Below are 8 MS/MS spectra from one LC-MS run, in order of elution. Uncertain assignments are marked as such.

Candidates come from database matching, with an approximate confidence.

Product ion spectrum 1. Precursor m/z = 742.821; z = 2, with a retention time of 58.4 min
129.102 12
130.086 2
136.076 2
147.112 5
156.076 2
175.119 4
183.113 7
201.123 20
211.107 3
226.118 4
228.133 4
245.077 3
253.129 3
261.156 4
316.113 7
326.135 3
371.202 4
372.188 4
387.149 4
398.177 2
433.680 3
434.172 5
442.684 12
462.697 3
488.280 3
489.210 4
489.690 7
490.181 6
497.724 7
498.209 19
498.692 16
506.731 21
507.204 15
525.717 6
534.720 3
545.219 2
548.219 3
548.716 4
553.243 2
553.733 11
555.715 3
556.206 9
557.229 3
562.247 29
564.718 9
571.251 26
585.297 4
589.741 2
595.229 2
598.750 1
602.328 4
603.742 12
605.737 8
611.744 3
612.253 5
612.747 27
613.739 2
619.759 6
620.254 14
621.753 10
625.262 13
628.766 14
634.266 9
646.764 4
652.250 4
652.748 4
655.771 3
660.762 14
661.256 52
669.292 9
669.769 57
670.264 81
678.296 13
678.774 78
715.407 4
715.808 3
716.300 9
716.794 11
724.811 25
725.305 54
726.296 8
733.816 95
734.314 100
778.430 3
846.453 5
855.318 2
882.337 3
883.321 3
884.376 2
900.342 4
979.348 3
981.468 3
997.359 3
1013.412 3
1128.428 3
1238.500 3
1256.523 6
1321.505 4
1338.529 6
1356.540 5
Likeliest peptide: unknown

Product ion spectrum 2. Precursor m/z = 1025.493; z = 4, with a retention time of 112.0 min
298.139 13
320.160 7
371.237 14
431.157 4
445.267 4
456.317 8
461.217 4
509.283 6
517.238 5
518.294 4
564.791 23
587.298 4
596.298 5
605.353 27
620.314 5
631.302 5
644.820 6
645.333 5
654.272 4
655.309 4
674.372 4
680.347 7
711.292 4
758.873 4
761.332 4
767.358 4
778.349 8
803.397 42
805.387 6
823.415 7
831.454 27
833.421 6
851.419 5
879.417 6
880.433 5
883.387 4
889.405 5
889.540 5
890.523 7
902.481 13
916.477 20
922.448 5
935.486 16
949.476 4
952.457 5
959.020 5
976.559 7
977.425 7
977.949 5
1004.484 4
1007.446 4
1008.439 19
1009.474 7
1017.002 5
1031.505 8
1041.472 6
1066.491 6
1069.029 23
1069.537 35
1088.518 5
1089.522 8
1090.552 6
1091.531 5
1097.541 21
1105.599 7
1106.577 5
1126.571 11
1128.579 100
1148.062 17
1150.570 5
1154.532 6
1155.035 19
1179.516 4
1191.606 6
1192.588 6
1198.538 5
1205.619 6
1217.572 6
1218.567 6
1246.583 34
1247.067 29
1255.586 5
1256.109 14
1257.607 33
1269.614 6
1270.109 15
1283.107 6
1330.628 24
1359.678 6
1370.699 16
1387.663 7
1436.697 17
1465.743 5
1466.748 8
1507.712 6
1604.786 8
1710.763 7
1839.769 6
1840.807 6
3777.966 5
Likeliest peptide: ASSPATAPVHLTSSEPAPSPEIEEGHEAVEGDLPGMLEEK at M+3 (good)
Calculated mass: 4094.9266 Da
Share of listed intensity explained: 23%
Cleavages seen: 12 of 39
Fragment ions: 803.397 y7; 1246.583 y23^2; 1330.628 y25^2; 916.477 y8; 1155.035 y21^2 isotope; 1436.697 b15; 1604.786 b17; 1031.505 y9; 1089.522 y10 isotope; 1387.663 y13; 1154.532 y21^2; 1218.567 y11 isotope; 1217.572 y11; 1041.472 y19^2; 851.419 b18^2; 1088.518 y10; 631.302 y5-H2O; 645.333 b14-H2O^2; 758.873 y14^2

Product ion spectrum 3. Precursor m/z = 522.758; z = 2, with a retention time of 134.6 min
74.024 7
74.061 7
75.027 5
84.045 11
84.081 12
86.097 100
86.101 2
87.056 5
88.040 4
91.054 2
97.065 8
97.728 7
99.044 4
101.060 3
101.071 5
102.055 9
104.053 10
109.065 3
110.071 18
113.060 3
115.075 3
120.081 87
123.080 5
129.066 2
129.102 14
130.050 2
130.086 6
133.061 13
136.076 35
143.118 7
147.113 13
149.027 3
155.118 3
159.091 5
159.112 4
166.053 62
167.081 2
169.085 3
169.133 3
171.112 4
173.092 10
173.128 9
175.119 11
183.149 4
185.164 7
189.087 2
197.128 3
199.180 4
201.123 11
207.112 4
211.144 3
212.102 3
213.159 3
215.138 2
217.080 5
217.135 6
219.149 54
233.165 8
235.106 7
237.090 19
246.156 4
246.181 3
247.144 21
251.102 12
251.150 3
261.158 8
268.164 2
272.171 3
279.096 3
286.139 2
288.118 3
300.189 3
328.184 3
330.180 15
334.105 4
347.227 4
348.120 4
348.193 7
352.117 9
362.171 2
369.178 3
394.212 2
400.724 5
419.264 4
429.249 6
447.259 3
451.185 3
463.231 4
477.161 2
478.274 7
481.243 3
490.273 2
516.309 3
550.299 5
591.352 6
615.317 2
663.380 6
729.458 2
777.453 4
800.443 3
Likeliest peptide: FVFSLVDAM[Oxidation] (firm)
Calculated mass: 1043.4998 Da
Share of listed intensity explained: 56%
Cleavages seen: 7 of 8
Fragment ions: 86.097 immonium L/I; 120.081 immonium F; 166.053 y1; 219.149 a2; 247.144 b2; 237.090 y2; 330.180 int FSL-H2O; 201.123 int SL; 173.092 y2-CH4SO; 104.053 immonium M; 173.128 int SL-CO; 352.117 y3; 102.055 y1-CH4SO; 185.164 int LV-CO; 348.193 int FSL; 235.106 int FS; 334.105 y3-H2O; 88.040 immonium D; 463.231 b4-H2O; 207.112 int FS-CO; 300.189 int SLV; 451.185 y4; 328.184 int LVD; 447.259 int VFSL; 288.118 y3-CH4SO; 213.159 int LV; 481.243 b4; 286.139 int VDA; 394.212 b3

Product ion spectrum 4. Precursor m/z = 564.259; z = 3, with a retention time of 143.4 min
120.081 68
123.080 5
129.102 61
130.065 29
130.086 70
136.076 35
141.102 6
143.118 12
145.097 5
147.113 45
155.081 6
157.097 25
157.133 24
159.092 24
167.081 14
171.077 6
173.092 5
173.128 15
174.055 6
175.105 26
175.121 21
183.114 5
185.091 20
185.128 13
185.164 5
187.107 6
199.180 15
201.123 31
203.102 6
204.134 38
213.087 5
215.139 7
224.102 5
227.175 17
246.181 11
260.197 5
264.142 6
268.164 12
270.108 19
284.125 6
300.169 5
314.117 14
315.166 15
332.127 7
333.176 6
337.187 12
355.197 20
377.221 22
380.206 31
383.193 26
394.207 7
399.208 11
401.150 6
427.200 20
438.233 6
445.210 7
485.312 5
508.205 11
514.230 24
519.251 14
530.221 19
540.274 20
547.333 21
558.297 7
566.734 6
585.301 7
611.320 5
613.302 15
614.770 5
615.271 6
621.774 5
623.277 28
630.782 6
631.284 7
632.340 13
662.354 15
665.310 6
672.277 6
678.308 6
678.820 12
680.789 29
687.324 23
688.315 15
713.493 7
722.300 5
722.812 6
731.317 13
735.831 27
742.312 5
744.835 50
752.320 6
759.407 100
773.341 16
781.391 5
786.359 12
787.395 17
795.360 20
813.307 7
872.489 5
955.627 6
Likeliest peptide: TTDIFQTVDLWEGK + a calcium ion in place of two protons (+37.947 Da) (site open) (good)
Fragment ions: 130.086 y1-NH3; 120.081 immonium F; 129.102 y1-H2O; 744.835 y12^2; 147.113 y1; 204.134 y2; 735.831 y12-H2O^2; 175.105 a2; 159.092 immonium W; 687.324 y11^2; 185.091 b2-H2O; 795.360 y13^2; 315.166 y3-H2O; 519.251 y4; 632.340 y5; 786.359 y13-H2O^2; 631.284 y10^2 isotope; 203.102 b2; 630.782 y10^2; 187.107 y2-NH3; 333.176 y3; 621.774 y10-H2O^2

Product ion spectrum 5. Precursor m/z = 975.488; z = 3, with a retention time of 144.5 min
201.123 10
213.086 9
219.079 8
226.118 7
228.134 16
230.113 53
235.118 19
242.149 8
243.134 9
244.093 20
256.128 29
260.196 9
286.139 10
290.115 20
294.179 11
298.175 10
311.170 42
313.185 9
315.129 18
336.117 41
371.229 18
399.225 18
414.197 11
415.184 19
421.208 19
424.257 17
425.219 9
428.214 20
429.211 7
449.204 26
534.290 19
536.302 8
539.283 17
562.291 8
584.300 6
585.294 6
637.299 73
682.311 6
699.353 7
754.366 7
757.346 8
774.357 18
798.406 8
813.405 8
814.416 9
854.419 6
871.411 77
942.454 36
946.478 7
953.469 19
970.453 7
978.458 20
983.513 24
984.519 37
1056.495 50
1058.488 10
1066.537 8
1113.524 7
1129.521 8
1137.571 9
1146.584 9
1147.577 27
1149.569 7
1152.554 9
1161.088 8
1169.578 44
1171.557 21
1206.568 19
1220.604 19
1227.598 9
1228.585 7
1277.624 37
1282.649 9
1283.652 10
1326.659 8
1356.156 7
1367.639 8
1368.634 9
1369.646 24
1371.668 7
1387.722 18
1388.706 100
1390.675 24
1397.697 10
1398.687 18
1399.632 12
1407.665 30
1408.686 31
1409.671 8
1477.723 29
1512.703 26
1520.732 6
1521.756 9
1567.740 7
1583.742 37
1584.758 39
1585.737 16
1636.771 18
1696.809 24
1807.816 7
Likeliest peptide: ATTPVNIDSQAQLADDILNAPHPDMFK at M+2 (good)
Calculated mass: 2921.4229 Da
Share of listed intensity explained: 39%
Cleavages seen: 15 of 26
Fragment ions: 871.411 y7; 637.299 y5; 1056.495 y9; 1169.578 y10; 311.170 int PVN; 1584.758 y14 isotope; 1583.742 y14; 942.454 y8; 256.128 b3-H2O; 1512.703 y13; 1696.809 y15; 428.214 int QLAD; 415.184 int LADD; 399.225 int TTPV; 774.357 y6; 539.283 int PVNID; 424.257 int PVNI; 294.179 y2; 298.175 int TPV; 1397.697 y12; 1283.652 y11 isotope; 425.219 y3; 313.185 int AQL; 1282.649 y11; 1152.554 y10-NH3; 757.346 y6-NH3; 1161.088 y21-H2O^2; 1113.524 y20^2; 699.353 y12^2; 585.294 y10^2; 584.300 b6

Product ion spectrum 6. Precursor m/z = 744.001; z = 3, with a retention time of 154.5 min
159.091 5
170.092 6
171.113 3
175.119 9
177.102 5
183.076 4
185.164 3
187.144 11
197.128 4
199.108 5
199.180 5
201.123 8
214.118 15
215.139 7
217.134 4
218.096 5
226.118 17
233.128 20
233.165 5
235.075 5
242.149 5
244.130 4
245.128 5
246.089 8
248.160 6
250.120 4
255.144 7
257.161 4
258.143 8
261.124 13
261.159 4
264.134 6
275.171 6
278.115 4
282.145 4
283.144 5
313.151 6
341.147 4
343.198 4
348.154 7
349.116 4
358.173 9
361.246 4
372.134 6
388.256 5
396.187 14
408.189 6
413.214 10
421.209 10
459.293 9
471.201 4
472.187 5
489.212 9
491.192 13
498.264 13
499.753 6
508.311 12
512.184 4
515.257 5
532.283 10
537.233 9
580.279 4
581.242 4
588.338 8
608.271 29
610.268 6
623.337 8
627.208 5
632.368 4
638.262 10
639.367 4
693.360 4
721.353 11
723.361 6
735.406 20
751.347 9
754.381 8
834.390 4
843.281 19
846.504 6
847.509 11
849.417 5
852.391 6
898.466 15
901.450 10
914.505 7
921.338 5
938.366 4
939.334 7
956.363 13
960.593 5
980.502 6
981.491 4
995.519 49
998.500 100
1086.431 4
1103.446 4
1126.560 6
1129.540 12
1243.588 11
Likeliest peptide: M[Oxidation]SNYDTDLFMPYFEAIQK at M+1 (firm)
Calculated mass: 2227.9806 Da
Share of listed intensity explained: 31%
Cleavages seen: 14 of 17
Fragment ions: 995.519 y8; 608.271 int PYFEA; 735.406 y6; 843.281 b7; 898.466 y7; 498.264 y8^2; 956.363 b8; 721.353 int PYFEAI; 537.233 int PYFE; 459.293 y4; 588.338 y5; 258.143 y2-NH3; 348.154 int FEA; 939.334 b8-NH3; 275.171 y2; 1126.560 y9; 408.189 int PYF; 627.208 b5; 235.075 b2; 388.256 y3; 257.161 y2-H2O; 938.366 b8-H2O; 512.184 b4; 1103.446 b9; 349.116 b3

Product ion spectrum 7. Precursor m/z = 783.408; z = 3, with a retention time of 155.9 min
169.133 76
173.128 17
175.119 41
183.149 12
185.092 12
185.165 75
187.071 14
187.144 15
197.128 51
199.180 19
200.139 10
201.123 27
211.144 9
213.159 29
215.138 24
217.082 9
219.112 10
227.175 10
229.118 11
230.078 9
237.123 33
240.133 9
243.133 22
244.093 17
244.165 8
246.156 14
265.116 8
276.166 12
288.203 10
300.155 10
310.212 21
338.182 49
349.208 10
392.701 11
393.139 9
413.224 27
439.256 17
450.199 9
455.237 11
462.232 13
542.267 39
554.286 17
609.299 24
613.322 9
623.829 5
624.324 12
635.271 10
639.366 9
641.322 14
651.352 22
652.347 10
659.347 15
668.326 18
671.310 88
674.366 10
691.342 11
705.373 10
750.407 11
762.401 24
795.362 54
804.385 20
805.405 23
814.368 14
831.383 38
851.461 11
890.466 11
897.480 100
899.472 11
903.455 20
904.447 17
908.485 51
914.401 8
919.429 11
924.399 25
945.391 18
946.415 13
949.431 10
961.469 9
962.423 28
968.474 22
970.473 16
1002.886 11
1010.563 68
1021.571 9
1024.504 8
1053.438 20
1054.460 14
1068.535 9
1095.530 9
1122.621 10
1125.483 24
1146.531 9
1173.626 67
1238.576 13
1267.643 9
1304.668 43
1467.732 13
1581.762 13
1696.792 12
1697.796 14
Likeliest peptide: VIPVLEDNYMYLIIEEHTR at M+1 (firm)
Calculated mass: 2346.1930 Da
Share of listed intensity explained: 35%
Cleavages seen: 15 of 18
Fragment ions: 897.480 y7; 671.310 y5; 185.165 a2; 1010.563 y8; 1173.626 y9; 1304.668 y10; 175.119 y1; 542.267 y4; 213.159 b2; 413.224 y3; 310.212 b3; 668.326 int PVLEDN; 439.256 int PVLE; 1697.796 y13 isotope; 1581.762 y12; 1467.732 y11; 276.166 y2; 1696.792 y13; 392.701 y6^2; 393.139 int DNY

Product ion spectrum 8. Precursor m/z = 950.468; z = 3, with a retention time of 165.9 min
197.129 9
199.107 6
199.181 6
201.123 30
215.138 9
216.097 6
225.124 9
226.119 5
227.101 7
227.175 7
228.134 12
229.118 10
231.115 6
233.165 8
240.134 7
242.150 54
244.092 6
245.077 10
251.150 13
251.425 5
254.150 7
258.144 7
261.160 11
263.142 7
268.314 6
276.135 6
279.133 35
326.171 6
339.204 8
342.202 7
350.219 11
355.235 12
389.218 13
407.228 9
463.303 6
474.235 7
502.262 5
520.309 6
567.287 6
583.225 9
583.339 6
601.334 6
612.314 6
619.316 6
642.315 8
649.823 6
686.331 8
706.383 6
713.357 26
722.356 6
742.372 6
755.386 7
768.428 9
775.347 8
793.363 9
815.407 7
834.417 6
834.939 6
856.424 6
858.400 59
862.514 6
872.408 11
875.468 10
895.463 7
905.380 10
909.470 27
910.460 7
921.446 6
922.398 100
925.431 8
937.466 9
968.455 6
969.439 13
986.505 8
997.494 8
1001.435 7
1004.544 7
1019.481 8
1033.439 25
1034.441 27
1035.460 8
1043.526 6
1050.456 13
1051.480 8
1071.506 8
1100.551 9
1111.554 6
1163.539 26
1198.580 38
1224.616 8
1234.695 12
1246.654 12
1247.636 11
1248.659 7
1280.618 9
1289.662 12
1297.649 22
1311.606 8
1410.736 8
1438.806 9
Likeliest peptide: QLILDGQWDEVLQFIQPLEC[Carbamidomethyl]M[Oxidation]EK at M+1 (good)
Calculated mass: 2847.3823 Da
Share of listed intensity explained: 41%
Cleavages seen: 11 of 22
Fragment ions: 922.398 y7; 858.400 y7-CH4SO; 242.150 b2; 1198.580 b10; 1034.441 y8-NH3 isotope; 1163.539 y9; 1033.439 y8-NH3; 1297.649 b11; 389.218 int LQF; 1050.456 y8; 355.235 b3; 905.380 y7-NH3; 768.428 b7; 583.225 y4; 937.466 b8-NH3; 1280.618 b11-NH3; 225.124 b2-NH3; 1410.736 b12; 339.204 int IQP; 342.202 int ILD; 258.144 y2-H2O; 583.339 b5

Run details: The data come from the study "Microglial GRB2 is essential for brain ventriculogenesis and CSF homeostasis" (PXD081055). Sample species: Mus musculus. Sample conditions: material: whole brain; genotype: microglia-specific Grb2 knockout (Cx3cr1-Cre Grb2 fl/fl); health: hydrocephalus. Cleaved with trypsin. Measured on Q Exactive Plus (HCD).